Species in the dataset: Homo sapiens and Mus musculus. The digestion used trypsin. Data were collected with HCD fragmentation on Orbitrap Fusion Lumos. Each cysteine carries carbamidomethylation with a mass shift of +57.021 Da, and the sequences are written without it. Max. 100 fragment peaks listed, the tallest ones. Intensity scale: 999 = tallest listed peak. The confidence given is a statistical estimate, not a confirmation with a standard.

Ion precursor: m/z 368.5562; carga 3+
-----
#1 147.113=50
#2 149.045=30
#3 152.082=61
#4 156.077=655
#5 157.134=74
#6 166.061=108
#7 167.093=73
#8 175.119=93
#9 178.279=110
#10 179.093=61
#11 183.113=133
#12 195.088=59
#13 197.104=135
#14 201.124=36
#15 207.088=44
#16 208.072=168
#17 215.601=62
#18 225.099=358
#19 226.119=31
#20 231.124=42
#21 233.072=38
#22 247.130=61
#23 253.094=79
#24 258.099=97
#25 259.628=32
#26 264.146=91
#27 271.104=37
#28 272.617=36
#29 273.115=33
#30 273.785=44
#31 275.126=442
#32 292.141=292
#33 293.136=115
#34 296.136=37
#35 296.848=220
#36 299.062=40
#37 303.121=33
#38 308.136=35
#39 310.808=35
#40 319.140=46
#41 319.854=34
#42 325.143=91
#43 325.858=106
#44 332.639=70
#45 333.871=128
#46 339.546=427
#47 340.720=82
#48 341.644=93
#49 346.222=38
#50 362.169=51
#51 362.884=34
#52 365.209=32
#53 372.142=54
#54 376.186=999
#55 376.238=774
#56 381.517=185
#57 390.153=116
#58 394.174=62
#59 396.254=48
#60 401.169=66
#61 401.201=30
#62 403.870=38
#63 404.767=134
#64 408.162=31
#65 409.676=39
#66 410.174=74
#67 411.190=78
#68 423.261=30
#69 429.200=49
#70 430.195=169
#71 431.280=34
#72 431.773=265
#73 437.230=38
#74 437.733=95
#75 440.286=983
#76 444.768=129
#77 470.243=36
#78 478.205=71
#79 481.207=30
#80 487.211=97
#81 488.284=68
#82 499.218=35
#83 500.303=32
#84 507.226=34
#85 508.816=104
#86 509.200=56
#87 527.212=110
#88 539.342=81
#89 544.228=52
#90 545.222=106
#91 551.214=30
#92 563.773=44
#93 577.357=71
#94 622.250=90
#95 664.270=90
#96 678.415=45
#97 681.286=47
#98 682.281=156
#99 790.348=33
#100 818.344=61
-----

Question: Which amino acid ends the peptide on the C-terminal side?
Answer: Lysine, K.

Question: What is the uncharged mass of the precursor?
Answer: Neutral mass = 3 × (m/z − 1.00728) = 1102.647 Da.

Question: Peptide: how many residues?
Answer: Peptide length = 9 residues.

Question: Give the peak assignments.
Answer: y1+ +K 147.113; y4+ +VHR 539.342; y6++ +IR 404.767; y7++ +A 440.286; y8++ +H 508.816; y8+++ 339.546; b2+ +SH 225.099; b3+ +A 296.136; y5-NH3+ 678.415; y6-NH3++ 396.254; y7-NH3++ 431.773; y8-NH3++ 500.303; b2-H2O+ 207.088; a2+ 197.104; parent-NH3+++ 362.884

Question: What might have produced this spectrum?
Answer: SHAIRVHRK - secure